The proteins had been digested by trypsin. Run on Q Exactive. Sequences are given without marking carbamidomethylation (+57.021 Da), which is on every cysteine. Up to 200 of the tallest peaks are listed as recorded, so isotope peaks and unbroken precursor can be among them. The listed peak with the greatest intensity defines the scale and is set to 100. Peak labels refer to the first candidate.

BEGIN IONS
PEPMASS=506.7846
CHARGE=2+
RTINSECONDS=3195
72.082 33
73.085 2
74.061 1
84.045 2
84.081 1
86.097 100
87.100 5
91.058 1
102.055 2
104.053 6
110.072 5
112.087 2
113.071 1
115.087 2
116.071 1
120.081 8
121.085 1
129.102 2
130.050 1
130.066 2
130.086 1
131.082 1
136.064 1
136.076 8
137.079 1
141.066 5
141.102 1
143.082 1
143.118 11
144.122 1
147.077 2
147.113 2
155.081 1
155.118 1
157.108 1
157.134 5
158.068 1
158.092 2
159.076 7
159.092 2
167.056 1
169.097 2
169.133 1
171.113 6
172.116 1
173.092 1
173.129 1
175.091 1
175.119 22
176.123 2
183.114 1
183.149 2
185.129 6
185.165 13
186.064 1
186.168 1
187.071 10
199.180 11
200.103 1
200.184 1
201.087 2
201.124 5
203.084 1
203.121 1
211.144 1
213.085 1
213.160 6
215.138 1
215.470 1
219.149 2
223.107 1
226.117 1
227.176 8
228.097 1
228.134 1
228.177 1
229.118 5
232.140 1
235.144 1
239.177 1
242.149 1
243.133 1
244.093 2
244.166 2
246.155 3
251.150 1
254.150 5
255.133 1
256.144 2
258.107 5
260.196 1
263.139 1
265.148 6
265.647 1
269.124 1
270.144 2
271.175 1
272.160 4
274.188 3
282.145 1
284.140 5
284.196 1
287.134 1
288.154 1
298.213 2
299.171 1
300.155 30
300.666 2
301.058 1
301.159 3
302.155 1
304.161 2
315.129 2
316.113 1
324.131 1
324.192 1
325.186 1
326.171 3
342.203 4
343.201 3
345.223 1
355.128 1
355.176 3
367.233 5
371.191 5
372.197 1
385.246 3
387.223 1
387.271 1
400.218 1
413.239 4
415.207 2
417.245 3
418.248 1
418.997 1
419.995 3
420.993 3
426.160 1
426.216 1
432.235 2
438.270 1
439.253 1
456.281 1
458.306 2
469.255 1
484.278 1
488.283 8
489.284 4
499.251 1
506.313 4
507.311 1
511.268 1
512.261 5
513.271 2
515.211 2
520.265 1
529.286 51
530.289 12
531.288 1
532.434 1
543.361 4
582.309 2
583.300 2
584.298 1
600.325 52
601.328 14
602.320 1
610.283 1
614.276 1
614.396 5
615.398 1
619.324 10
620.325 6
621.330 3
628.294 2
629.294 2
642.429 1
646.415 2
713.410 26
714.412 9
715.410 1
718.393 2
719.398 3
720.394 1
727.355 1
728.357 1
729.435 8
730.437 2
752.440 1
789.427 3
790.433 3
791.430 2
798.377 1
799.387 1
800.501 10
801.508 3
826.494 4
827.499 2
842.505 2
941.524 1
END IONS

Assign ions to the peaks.
* 175.119 = y1
* 246.155 = y2
* 432.235 = y3
* 529.286 = y4
* 265.148 = y4 2+
* 600.325 = y5
* 300.666 = y5 2+
* 713.410 = y6
* 826.494 = y7
* 941.524 = y8
* 187.071 = b2
* 300.155 = b3
* 413.239 = b4
* 484.278 = b5
* 157.108 = y1-H2O
* 158.092 = y1-NH3
* 415.207 = y3-NH3
* 512.261 = y4-NH3
* 583.300 = y5-NH3
* 282.145 = b3-H2O
* 159.076 = a2
* 272.160 = a3
* 385.246 = a4
* 456.281 = a5
* 141.102 = internal AP-CO
* 157.134 = internal LA-CO
* 169.097 = internal AP
* 185.129 = internal LA
* 199.180 = internal LL-CO
* 201.124 = internal DL-CO
* 227.176 = internal LL
* 229.118 = internal DL
* 256.144 = internal PW-CO
* 284.140 = internal PW
* 298.213 = internal LLA
* 342.203 = internal DLL
* 355.176 = internal APW
* 426.216 = internal APWA
* 86.097 = imm L/I
* 112.087 = imm R-NH3
* 159.092 = imm W
* 87.100 = imm L/I 13C
* 176.123 = y1 13C
* 200.184 = internal LL-CO 13C
* 228.177 = internal LL 13C
* 265.647 = y4 2+ 13C
* 301.159 = b3 13C
* 530.289 = y4 13C
* 531.288 = y4 13C2
* 584.298 = y5-NH3 13C
* 601.328 = y5 13C
* 714.412 = y6 13C
* 715.410 = y6 13C2
* 827.499 = y7 13C

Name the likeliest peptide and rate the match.
- ADLLAPWAR (0.99)
Probably mixed in: LVASLALLGR (2+), giving b2 213.160, y2 232.140, b3 284.196, y3 345.223, y4 458.306, y6 642.429, y8 800.501